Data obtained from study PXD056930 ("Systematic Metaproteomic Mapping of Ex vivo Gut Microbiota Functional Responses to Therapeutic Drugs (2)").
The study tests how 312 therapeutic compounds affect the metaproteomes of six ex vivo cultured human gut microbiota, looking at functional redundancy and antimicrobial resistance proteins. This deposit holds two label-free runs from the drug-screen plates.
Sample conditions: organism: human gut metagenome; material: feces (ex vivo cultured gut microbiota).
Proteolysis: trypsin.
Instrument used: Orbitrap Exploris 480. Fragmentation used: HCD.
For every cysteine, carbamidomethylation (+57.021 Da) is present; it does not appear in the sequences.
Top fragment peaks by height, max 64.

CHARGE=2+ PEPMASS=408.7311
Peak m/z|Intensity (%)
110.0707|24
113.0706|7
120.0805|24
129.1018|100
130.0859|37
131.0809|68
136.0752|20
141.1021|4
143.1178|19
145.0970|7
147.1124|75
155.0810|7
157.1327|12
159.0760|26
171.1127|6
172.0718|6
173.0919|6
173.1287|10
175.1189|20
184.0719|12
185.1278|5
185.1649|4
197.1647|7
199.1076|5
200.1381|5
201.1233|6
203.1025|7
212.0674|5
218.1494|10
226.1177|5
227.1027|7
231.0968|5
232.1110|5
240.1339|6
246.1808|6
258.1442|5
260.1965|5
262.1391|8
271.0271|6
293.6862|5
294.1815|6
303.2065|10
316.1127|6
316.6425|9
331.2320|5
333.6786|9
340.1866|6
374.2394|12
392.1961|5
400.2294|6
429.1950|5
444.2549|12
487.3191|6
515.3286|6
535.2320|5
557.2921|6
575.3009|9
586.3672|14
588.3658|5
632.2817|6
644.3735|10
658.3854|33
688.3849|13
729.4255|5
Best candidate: SAGNIAGVK
Estimated probability: 95%
Alternatives: none in contention
PTMs: none; Molecular formula: C34H61N11O12; Mass error: -3.0 ppm; Backbone bonds with an ion: 7 of 8
Interpreted peaks:
147.1124 → y1
246.1808 → y2
303.2065 → y3
374.2394 → y4
487.3191 → y5
658.3854 → y7
729.4255 → y8
159.0760 → b2
129.1018 → y1-H2O
130.0859 → y1-NH3
131.0809 → a2